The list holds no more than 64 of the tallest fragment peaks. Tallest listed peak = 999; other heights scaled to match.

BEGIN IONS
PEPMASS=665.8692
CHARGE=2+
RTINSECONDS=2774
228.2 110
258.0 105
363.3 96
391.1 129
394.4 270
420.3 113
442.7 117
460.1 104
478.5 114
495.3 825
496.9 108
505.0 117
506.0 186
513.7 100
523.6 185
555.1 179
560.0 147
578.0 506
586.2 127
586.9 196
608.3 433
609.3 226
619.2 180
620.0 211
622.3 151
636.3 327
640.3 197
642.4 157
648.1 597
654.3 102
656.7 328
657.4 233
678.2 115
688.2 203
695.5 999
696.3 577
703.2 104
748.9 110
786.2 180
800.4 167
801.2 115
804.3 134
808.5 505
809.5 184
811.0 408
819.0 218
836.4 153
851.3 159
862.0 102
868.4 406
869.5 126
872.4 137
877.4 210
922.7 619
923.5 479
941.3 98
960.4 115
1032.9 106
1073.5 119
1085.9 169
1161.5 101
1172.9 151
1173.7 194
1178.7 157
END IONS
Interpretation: SASYNLSLTLQK[+6.0201]
Reliability: 99%
Not ruled out: -
Chemical formula: C52[13C]6H97N15O20; Explained intensity: 44%; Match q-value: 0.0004; Neutral mass: 1329.724 Da
Explained peaks: 394.4: y3; 495.3: y4; 608.3: y5; 695.5: y6; 808.5: y7; 922.7: y8; 586.9: y10++; 622.3: y11++; 636.3: b6; 836.4: b8; 1178.7: b11; 228.2: b3-H2O; 391.1: b4-H2O; 619.2: b6-NH3; 1161.5: b11-NH3; 656.7: precursor-H2O++; 609.3: y5 13C; 696.3: y6 13C; 809.5: y7 13C

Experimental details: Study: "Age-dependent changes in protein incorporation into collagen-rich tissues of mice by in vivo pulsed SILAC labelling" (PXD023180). Sample: Mus musculus. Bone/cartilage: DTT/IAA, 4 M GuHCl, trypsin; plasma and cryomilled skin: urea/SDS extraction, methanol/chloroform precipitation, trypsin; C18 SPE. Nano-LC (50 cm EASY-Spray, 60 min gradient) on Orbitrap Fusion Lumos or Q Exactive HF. The sample: treatment: pulsed SILAC heavy lysine diet. Cleaved with trypsin. Spectra were acquired by CID fragmentation. Fragments were measured at unit resolution, so match them within 0.5 m/z.